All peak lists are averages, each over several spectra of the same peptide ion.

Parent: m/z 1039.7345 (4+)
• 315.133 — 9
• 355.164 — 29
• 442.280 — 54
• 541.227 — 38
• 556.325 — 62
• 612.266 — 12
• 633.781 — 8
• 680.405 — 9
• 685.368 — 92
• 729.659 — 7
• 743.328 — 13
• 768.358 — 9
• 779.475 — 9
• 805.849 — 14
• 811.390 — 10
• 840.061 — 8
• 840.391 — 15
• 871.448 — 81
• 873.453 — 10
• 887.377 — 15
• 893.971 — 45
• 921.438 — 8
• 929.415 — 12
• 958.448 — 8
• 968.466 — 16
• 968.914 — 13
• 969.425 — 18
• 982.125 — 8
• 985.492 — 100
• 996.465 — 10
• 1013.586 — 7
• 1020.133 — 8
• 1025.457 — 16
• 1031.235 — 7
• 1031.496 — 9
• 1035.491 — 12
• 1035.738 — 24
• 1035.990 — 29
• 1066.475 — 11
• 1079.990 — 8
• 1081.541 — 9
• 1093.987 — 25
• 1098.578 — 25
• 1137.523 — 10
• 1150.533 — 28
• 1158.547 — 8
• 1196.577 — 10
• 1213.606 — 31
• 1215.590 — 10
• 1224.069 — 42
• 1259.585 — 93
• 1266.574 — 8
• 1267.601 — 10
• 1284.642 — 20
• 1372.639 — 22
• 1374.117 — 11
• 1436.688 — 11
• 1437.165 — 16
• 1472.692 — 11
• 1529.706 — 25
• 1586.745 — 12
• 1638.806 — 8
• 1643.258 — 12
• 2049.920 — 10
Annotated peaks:
y4	442.28
y5 +N	556.33
y6 +E	685.37
y7 +W	871.45
y8 +N	985.49
y9 +L	1098.58
y10 +D	1213.61
y11 +A	1284.64
y14 +PEQ	1638.81
b7	743.33
b8 +W	929.42
b9 +H	1066.48
b10 +A	1137.52
b11++ +E	633.78
b14++ +SEQ	805.85
b15++ +Y	887.38
b16++ +Y	968.91
b17 +L	2049.92
b17++	1025.46
b18++ +H	1093.99
b18+++	729.66
b19++ +L	1150.53
b20++ +F	1224.07
b21++ +A	1259.59
b21+++	840.06
b23++ +PE	1372.64
b26++ +QAD	1529.71
b26+++	1020.13
b28++ +LN	1643.26
y8-NH3	968.47
y9-NH3	1081.54
y10-NH3	1196.58
y14-NH3++	811.39
p-NH3++++	1035.49
internal QAD	315.13
internal PEQ	355.16
internal PEQAD	541.23
b21+++ 13C	840.39
b16++ 13C	969.43
p-NH3++++ 13C	1035.74
p-NH3++++ 13C2	1035.99
Top candidate: FGGSAWHWHAESEQYYLHLFAPEQADLNWENPAVR [very strong, 99%]
Modifications: none; Chemical formula: C193H259N51O54; Bonds covered: 22 of 34; Residues whose order the peaks leave open: F1-H7, S12-Q14, P22-E23, P32-R35

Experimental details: Taxonomy: Escherichia coli. Ion dissociation was performed by HCD.